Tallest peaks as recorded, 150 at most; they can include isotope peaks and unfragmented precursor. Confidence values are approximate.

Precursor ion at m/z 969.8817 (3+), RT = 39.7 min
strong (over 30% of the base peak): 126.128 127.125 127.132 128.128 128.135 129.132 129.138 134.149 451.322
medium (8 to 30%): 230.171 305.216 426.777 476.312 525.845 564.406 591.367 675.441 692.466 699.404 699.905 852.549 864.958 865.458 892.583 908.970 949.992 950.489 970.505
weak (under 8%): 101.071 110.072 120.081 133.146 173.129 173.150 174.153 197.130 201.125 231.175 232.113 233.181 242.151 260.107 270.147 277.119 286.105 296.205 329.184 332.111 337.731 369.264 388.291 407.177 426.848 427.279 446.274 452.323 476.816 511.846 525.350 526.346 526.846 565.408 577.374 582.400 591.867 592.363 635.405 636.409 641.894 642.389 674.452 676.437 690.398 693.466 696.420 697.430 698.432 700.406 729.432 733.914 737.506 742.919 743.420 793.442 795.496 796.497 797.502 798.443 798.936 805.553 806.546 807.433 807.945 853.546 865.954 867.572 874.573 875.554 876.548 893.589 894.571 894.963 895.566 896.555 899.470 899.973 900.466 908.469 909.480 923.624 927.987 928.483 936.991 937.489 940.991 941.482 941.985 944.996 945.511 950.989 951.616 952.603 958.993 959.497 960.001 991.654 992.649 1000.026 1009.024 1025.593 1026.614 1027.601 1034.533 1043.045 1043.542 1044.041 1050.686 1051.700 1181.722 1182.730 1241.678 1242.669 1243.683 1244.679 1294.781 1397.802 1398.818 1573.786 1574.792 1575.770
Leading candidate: (tmtpro)-K(tmtpro)DVVMTDSEDSTVSIQIK(tmtpro) (confident, 99%)
Chemical formula: C107[13C]21H218N24[15N]6O42S
Precursor error: +4.8 ppm
Backbone bonds with an ion: 16 of 17
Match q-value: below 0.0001
Residues whose order the peaks leave open: E9-D10
Labelled peaks:
| m/z | ion |
|---|---|
| 101.07 | immonium Q |
| 126.13 | reporter ion |
| 127.13 | reporter ion |
| 127.13 | reporter ion |
| 128.13 | reporter ion |
| 128.14 | reporter ion |
| 129.13 | reporter ion |
| 129.14 | reporter ion |
| 133.15 | reporter ion |
| 134.15 | reporter ion |
| 173.13 | internal-TV-CO |
| 201.13 | internal-TV |
| 242.15 | internal-IQ |
| 305.22 | cleaved tag |
| 329.18 | internal-SIQ |
| 332.11 | internal-DSE |
| 369.26 | b1++ |
| 426.78 | b2++ |
| 427.28 | b2++ M+1 |
| 451.32 | y1 |
| 452.32 | y1 M+1 |
| 476.31 | b3++ |
| 476.82 | b3++ M+1 |
| 525.85 | b4++ |
| 526.35 | b4++ M+1 |
| 526.85 | b4++ M+2 |
| 564.41 | y2 |
| 565.41 | y2 M+1 |
| 591.37 | b5++ |
| 591.87 | b5++ M+1 |
| 592.36 | b5++ M+2 |
| 641.89 | b6++ |
| 674.45 | y3-H2O |
| 675.44 | y3-NH3 |
| 690.40 | b7-H2O++ |
| 692.47 | y3 |
| 693.47 | y3 M+1 |
| 699.40 | b7++ |
| 699.91 | b7++ M+1 |
| 700.41 | b7++ M+2 |
| 733.91 | b8-H2O++ |
| 742.92 | b8++ |
| 743.42 | b8++ M+1 |
| 798.44 | b9-H2O++ |
| 798.94 | b9-NH3++ |
| 805.55 | y4 |
| 852.55 | b2 |
| 853.55 | b2 M+1 |
| 864.96 | b10++ |
| 865.46 | b10++ M+1 |
| 865.95 | b10++ M+2 |
| 874.57 | y5-H2O |
| 875.55 | y5-NH3 |
| 892.58 | y5 |
| 893.59 | y5 M+1 |
| 899.47 | b11-H2O++ |
| 899.97 | b11-H2O++ M+1 |
| 908.47 | b11++ |
| 908.97 | b11++ M+1 |
| 923.62 | a3 |
| 949.99 | b12-H2O++ |
| 950.49 | b12-H2O++ M+1 |
| 950.99 | b12-H2O++ M+2 |
| 951.62 | b3 |
| 958.99 | b12++ |
| 959.50 | b12++ M+1 |
| 960.00 | b12++ M+2 |
| 991.65 | y6 |
| 992.65 | y6 M+1 |
| 1000.03 | b13-NH3++ |
| 1043.05 | b14-H2O++ |
| 1043.54 | b14-NH3++ |
| 1044.04 | b14-NH3++ M+1 |
| 1050.69 | b4 |
| 1181.72 | b5 |
| 1182.73 | b5 M+1 |
| 1397.80 | b7 |

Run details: Source organism: Mus musculus. Sample details: material: medial prefrontal cortex. Cleaved with trypsin. Mass spectrometer used: Orbitrap Fusion Lumos.